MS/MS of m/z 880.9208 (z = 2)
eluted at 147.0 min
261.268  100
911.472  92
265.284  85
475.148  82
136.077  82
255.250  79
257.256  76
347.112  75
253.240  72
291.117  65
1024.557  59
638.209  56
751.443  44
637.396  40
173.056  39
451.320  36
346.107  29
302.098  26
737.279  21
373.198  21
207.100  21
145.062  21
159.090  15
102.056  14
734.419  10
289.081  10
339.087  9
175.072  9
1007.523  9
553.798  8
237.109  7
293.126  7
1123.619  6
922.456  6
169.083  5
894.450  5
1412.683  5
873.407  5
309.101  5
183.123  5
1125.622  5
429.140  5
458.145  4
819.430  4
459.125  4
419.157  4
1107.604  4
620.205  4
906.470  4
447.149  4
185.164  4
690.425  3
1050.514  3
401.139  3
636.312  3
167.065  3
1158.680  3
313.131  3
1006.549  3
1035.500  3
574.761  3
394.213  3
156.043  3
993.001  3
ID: (ac)-MDGEYVLC(cam)NWK(tmtpro) (almost certain)
PTMs: acetylation on the N-terminus, carbamidomethylation on C8 and a TMTpro tag on K11 | Formula: C72[13C]7H118N16[15N]2O23S2 | Calculated monoisotopic mass: 1759.8234 Da | Bond coverage: 9 of 10 | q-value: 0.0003 | Observed mass: 1759.827 Da
Annotation:
- y1, 451.320
- y2, 637.396
- y3, 751.443
- y4, 911.472
- y5, 1024.557
- y6, 1123.619
- b2, 289.081
- b3, 346.107
- b4, 475.148
- b5, 638.209
- b6, 737.279
- y3-NH3, 734.419
- y4-NH3, 894.450
- y5-NH3, 1007.523
- y6-NH3++, 553.798
- b5-H2O, 620.205
- internal DG-CO, 145.062
- internal DG, 173.056
- internal DGE, 302.098
- E immonium, 102.056
- Y immonium, 136.077
- W immonium, 159.090

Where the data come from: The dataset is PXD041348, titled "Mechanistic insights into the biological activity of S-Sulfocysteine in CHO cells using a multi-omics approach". The sample material stems from Cricetulus griseus. Digested with trypsin. The spectra were recorded on timsTOF Pro.